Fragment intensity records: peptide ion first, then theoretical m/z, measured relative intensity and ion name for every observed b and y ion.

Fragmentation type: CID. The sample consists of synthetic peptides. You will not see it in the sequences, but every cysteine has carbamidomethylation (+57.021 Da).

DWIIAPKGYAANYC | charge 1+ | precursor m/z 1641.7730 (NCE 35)
(598.229 10) y5
(599.319 30) b5
(818.314 40) y7
(881.488 40) b8
(946.409 70) y8
(1043.462 999) y9
(1044.551 170) b9
(1114.499 440) y10
(1115.588 60) b10
(1186.625 30) b11
(1227.583 170) y11
(1300.668 110) b12
(1340.667 100) y12
(1463.732 140) b13
(1526.746 519) y13

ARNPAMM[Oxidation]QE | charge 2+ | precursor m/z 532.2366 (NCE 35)
(228.146 114) b2
(276.119 200) y2
(342.188 485) b3
(394.681 143) b7++
(423.154 514) y3
(439.241 57) b4
(458.710 999) b8++
(496.718 86) y8++
(510.278 714) b5
(554.195 314) y4
(625.232 29) y5
(641.319 828) b6
(722.285 257) y6
(788.354 485) b7
(836.328 171) y7
(916.413 171) b8

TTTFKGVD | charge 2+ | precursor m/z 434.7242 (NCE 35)
(134.045 50) y1
(203.103 370) b2
(304.150 20) b3
(333.676 50) y6++
(368.205 50) b7++
(384.200 40) y7++
(418.230 40) y4
(565.298 120) y5
(579.314 20) b5
(666.346 999) y6
(735.404 190) b7
(767.393 10) y7

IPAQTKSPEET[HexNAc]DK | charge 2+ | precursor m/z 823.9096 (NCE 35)
(262.140 50) y2
(282.181 20) b3
(363.711 30) b7++
(410.240 210) b4
(511.287 210) b5
(541.280 20) b10++
(566.267 150) y3
(619.293 10) y9++
(639.382 999) b6
(683.323 330) y10++
(695.309 230) y4
(718.841 619) y11++
(726.414 310) b7
(750.857 290) b12++
(767.368 420) y12++
(921.405 380) y6
(952.510 509) b9
(1008.437 779) y7
(1081.552 450) b10
(1136.532 220) y8
(1237.579 230) y9
(1365.638 50) y10
(1385.679 40) b11
(1436.675 60) y11
(1500.706 80) b12

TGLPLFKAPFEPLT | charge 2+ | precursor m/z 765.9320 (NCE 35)
(272.160 20) b3
(330.202 160) y3
(459.245 20) y4
(482.297 30) b5
(601.334 30) b11++
(606.313 10) y5
(629.366 160) b6
(630.355 999) y11++
(649.861 80) b12++
(686.897 100) y12++
(703.366 180) y6
(706.403 370) b13++
(715.408 60) y13++
(757.461 210) b7
(774.403 90) y7
(828.498 120) b8
(902.498 110) y8
(925.551 20) b9
(1049.567 100) y9
(1072.619 40) b10
(1162.651 20) y10
(1201.662 380) b11
(1259.703 110) y11

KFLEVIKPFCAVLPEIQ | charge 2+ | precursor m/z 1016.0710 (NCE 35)
(389.255 10) b3
(486.256 599) y4
(518.297 20) b4
(599.340 200) y5
(617.366 70) b5
(716.905 10) b12++
(730.450 310) b6
(773.447 60) b13++
(821.973 20) b14++
(858.545 260) b7
(878.489 10) y15++
(886.494 150) b15++
(929.476 150) y8
(943.036 370) b16++
(952.023 10) y16++
(955.598 10) b8
(1102.666 30) b9
(1173.597 210) y10
(1262.697 30) b10
(1301.692 150) y11
(1333.734 50) b11
(1414.776 50) y12
(1432.802 270) b12
(1513.845 30) y13
(1545.886 999) b13
(1642.939 20) b14
(1771.982 20) b15

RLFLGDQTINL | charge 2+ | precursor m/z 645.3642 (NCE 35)
(246.145 360) y2
(417.261 120) b3
(460.277 20) y4
(466.253 20) b8++
(522.795 180) b9++
(530.345 120) b4
(579.817 719) b10++
(587.366 30) b5
(588.335 60) y5
(702.393 10) b6
(760.384 20) y7
(830.452 120) b7
(873.468 70) y8
(931.500 110) b8
(1020.536 40) y9
(1044.584 999) b9

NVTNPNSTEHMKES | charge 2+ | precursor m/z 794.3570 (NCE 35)
(315.166 70) b3
(363.187 100) y3
(429.209 70) b4
(494.228 80) y4
(526.262 30) b5
(531.730 30) y9++
(580.256 270) y10++
(613.267 30) b11++
(631.287 230) y5
(637.278 150) y11++
(640.305 20) b6
(677.314 120) b12++
(687.801 909) y12++
(727.337 70) b7
(737.336 150) y13++
(741.836 939) b13++
(760.329 100) y6
(828.385 40) b8
(861.377 80) y7
(948.409 60) y8
(957.427 90) b9
(1062.452 50) y9
(1094.486 160) b10
(1159.505 999) y10
(1225.527 200) b11
(1273.548 240) y11
(1353.622 40) b12
(1374.595 240) y12

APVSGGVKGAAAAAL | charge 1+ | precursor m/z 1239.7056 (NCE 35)
(469.241 43) b6
(568.309 195) b7
(672.404 152) y8
(696.404 239) b8
(753.425 109) b9
(824.462 326) b10
(828.494 22) y10
(885.515 65) y11
(895.500 413) b11
(966.537 695) b12
(972.547 239) y12
(1037.574 999) b13
(1071.616 87) y13
(1168.668 87) y14

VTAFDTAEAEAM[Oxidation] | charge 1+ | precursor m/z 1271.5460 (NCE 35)
(419.229 10) b4
(437.170 10) y4
(566.213 30) y5
(637.250 50) y6
(706.341 130) b7
(738.297 90) y7
(835.383 519) b8
(853.324 40) y8
(906.420 519) b9
(1000.393 100) y9
(1035.463 999) b10
(1071.430 120) y10
(1106.500 889) b11
(1172.478 20) y11

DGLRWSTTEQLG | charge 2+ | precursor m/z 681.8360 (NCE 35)
(317.182 20) y3
(442.241 40) b4
(446.225 20) y4
(523.749 40) b9++
(547.272 30) y5
(587.778 400) b10++
(624.323 30) y11++
(628.320 50) b5
(644.320 999) b11++
(648.320 30) y6
(715.352 50) b6
(735.352 20) y7
(816.400 50) b7
(917.448 70) b8
(921.431 30) y8
(1046.490 80) b9
(1174.549 120) b10

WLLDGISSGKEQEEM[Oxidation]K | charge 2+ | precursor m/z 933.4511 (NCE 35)
(300.171 91) b2
(423.191 91) y3
(528.282 272) b4
(552.233 91) y4
(585.303 182) b5
(669.814 363) y12++
(680.292 182) y5
(698.387 454) b6
(727.327 636) y13++
(783.869 999) y14++
(785.419 272) b7
(809.335 454) y6
(840.411 272) y15++
(860.398 454) b15++
(872.451 182) b8
(994.451 272) y8
(1057.568 182) b10
(1081.483 272) y9
(1168.515 999) y10
(1186.610 182) b11
(1314.669 91) b12
(1338.621 454) y12
(1443.711 272) b13
(1453.647 182) y13
(1566.732 91) y14
(1572.754 272) b14